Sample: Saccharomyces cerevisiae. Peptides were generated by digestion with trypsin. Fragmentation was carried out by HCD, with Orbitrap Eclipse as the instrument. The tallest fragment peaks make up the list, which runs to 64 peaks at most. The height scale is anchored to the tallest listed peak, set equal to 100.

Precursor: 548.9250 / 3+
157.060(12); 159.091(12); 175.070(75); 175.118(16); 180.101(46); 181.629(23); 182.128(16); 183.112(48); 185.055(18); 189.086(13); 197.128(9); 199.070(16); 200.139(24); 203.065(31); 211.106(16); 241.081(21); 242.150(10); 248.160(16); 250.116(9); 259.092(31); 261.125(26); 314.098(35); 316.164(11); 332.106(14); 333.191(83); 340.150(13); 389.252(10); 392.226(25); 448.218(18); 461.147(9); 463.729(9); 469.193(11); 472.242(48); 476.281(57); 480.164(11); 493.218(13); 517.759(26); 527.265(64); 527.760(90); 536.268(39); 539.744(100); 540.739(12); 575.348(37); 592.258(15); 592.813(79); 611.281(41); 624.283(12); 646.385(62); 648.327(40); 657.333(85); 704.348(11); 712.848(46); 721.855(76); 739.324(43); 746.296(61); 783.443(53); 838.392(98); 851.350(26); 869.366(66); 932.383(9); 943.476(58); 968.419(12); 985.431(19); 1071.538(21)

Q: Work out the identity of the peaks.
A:
- y1 +R, 175.118
- y3 +TL, 389.252
- y4 +S, 476.281
- y5 +V, 575.348
- y6 +A, 646.385
- y7 +H, 783.443
- y7^2, 392.226
- y8 +C(cam), 943.476
- y8^2, 472.242
- y9 +Q, 1071.538
- y9^2, 536.268
- y10^2 +I, 592.813
- y11^2 +E, 657.333
- y12^2 +E, 721.855
- b2 +DS, 203.065
- b3 +E, 332.106
- b4 +E, 461.147
- y8-17^2, 463.729
- y9-18^2, 527.265
- y9-17^2, 527.760
- y11-18^2, 648.327
- y12-18^2, 712.848
- b2-18, 185.055
- b3-18, 314.098
- a2, 175.070
- internal ST, 189.086
- internal EE-18, 241.081
- internal IQ, 242.150
- internal EE, 259.092

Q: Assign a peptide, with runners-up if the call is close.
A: DSEEIQC(cam)HAVSTLR
How sure: very high

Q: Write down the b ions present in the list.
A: b2, b3 and b4.

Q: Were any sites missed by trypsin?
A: Zero.

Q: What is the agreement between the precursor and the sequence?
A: The calculated value is m/z 548.9264, and the resulting error is -2.5 ppm.